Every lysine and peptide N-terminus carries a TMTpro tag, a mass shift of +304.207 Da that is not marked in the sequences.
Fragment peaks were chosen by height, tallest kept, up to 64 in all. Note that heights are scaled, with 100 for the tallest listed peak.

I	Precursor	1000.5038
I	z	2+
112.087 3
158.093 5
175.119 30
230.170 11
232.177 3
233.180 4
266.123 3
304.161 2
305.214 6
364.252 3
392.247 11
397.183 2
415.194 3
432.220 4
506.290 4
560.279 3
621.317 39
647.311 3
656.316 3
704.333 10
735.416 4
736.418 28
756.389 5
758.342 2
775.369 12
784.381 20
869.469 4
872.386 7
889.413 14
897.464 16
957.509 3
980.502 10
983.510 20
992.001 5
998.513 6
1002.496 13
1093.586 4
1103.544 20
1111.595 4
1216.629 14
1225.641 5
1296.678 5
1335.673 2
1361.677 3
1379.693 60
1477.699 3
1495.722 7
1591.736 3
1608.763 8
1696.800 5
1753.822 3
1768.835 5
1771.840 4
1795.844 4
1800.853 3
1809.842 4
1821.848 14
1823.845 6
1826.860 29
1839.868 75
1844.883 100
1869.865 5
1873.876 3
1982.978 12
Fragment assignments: 175.119 is y1 | 304.161 is y2 | 432.220 is y3 | 560.279 is y4 | 647.311 is y5 | 704.333 is y6 | 775.369 is y7 | 889.413 is y8 | 1002.496 is y9 | 1103.544 is y10 | 1216.629 is y11 | 1379.693 is y12 | 1608.763 is y14 | 392.247 is b1 | 506.290 is b2 | 621.317 is b3 | 784.381 is b4 | 897.464 is b5 | 998.513 is b6 | 1111.595 is b7 | 1225.641 is b8 | 1296.678 is b9 | 158.093 is y1-17 | 415.194 is y3-17 | 758.342 is y7-17 | 872.386 is y8-17 | 1361.677 is y12-18 | 1477.699 is y13-17 | 1591.736 is y14-17 | 980.502 is b6-18 | 1093.586 is b7-18 | 364.252 is a1 | 756.389 is a4 | 869.469 is a5 | 112.087 is immonium R-17 | 305.214 is tag ion
Interpretation: SNDYLTLNAGSQQER
Posterior probability: 99%
Runners-up: none found
Modified residues: only the fixed ones; Chemical formula: C77[13C]7H135N23[15N]2O31; Matched intensity: 50%; Bond coverage: 14 of 14; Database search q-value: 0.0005; Protein: Muscular LMNA-interacting protein (MLIP, Q5VWP3); Residues: 87-101; Species: Homo sapiens; Measured neutral mass: 1998.993 Da

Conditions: Source species: Homo sapiens. enzyme=trypsin. Analysis was carried out on Q Exactive HF-X. The software merged each recognised isotope cluster into one peak at charge 1.